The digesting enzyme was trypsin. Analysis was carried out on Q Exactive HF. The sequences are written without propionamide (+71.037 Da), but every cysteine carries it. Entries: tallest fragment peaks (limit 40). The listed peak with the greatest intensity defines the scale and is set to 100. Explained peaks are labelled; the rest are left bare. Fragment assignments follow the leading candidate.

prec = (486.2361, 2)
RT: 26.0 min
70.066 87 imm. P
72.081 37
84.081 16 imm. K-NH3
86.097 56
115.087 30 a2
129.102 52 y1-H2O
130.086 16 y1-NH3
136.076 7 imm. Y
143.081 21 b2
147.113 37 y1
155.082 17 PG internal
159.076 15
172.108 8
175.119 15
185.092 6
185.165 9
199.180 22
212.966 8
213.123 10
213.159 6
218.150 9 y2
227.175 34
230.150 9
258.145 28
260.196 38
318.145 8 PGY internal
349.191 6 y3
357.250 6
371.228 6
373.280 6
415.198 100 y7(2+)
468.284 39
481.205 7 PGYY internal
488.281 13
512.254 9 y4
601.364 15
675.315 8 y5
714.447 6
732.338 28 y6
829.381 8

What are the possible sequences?
1) AAPGYYMAK (confidence 99%)